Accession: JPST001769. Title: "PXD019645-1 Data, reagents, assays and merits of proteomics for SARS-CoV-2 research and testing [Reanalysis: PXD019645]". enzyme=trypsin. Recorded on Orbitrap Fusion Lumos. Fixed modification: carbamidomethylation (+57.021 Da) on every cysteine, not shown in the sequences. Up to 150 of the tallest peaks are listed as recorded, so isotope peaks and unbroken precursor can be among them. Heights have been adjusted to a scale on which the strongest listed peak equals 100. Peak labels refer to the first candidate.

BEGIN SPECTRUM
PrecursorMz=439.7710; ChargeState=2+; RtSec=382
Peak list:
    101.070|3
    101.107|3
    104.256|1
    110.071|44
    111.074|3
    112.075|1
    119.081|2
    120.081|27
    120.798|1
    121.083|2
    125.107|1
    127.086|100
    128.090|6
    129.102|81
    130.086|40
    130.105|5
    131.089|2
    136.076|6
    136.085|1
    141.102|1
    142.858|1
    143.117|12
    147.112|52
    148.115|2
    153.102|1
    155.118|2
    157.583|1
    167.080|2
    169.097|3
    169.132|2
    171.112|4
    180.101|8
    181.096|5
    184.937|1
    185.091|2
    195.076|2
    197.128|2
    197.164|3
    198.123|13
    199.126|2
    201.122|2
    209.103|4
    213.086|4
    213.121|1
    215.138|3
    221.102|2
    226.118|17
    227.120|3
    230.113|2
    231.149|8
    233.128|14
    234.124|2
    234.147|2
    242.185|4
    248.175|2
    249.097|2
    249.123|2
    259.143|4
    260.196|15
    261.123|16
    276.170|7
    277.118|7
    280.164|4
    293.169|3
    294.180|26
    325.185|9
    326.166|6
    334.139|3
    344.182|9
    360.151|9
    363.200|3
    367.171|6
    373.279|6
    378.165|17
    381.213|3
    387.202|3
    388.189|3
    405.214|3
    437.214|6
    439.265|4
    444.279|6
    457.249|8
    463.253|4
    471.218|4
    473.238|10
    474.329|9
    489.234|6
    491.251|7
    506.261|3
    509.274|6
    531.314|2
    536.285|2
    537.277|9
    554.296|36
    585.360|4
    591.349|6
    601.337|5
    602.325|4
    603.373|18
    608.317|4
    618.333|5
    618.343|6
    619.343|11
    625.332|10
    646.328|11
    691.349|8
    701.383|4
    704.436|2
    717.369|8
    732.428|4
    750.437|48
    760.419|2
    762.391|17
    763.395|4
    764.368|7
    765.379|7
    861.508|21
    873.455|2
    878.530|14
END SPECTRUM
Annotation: 129.102 = y1-H2O, 147.112 = y1, 750.437 = y6, 130.086 = y1-NH3, 120.081 = Imm-F, 603.373 = y5, 378.165 = FET internal, 260.196 = y2, 878.530 = prec, 619.343 = b5, 474.329 = y4, 344.182 = ETL internal, 276.170 = b2, 491.251 = FETL internal, 489.234 = b4-NH3, 591.349 = a5, 373.279 = y3, 601.337 = b5-H2O, 130.105 = y1-H2O iso1, 602.325 = b5-NH3, 732.428 = b6, 585.360 = y5-H2O, 259.143 = b2-NH3, 242.185 = y2-H2O, 101.107 = a1, 506.261 = b4, 405.214 = b3, 388.189 = b3-NH3, 387.202 = b3-H2O, 131.089 = y1-NH3 iso1, 704.436 = a6, 148.115 = y1 iso1, 248.175 = a2, 121.083 = Imm-F iso1
Interpretation: KFETLLK (prob. 99%)
PTMs: none
Molecular formula: C42H71N9O11
Monoisotopic mass: 877.5273 Da
Precursor mass error: +0.2 ppm
Observed mass: 877.527 Da
Order not shown by the fragments: none